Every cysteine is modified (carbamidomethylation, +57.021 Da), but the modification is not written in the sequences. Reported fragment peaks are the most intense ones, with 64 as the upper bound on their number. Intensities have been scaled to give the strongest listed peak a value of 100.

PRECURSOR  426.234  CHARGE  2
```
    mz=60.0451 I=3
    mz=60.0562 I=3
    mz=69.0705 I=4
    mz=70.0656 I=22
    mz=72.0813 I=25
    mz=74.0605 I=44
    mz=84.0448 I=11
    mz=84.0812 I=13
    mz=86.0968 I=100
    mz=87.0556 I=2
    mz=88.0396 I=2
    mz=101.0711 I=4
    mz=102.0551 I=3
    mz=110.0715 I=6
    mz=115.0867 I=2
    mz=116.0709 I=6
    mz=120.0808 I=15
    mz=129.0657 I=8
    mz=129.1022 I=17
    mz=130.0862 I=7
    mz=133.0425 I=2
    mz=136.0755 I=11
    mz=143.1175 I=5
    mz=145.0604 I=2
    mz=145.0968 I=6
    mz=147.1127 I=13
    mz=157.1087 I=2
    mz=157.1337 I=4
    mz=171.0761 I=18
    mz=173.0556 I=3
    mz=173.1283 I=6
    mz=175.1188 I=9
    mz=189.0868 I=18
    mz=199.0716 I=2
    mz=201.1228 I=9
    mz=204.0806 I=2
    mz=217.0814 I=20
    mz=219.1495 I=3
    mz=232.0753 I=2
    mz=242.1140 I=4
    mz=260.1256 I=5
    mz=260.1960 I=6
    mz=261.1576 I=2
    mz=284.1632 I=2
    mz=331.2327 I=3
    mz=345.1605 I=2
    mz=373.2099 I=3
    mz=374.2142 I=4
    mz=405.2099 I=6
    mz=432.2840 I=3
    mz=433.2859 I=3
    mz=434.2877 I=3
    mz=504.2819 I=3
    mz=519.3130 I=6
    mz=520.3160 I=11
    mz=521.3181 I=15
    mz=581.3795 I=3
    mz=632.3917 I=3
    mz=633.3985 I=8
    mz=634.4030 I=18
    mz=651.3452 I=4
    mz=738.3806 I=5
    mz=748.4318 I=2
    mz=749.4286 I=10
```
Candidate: ISFVGSNK
Confidence in the match: 85%
Other contenders: anything else 15%
Mods: none
Formula: C38H62N10O12
Calculated mass: 850.4549 Da
Share of listed intensity explained: 40%
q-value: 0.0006
Source protein: Methylmalonate-semialdehyde/malonate-semialdehyde dehydrogenase [acylating], mitochondrial (ALDH6A1, Q02252)
Location: 257-264
Protein's organism: Homo sapiens
Observed mass: 850.453 Da
Order not fixed by the main ion series: F3-V4
Ions assigned: {"60.0451": "imm S", "72.0813": "imm V", "84.0812": "imm K-NH3", "86.0968": "imm L/I", "87.0556": "imm N", "120.0808": "imm F", "129.1022": "y1-H2O", "130.0862": "y1-NH3", "147.1127": "y1", "173.1283": "a2", "201.1228": "b2", "261.1576": "y2", "405.2099": "y4", "504.2819": "b5", "651.3452": "y6", "738.3806": "y7"}

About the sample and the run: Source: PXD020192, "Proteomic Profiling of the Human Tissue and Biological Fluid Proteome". Material from Homo sapiens was analysed. Sample conditions: material: medulla oblongata; clinical group: normal. Enzyme used for proteolysis: trypsin. MS/MS on Q Exactive HF, fragmentation by HCD.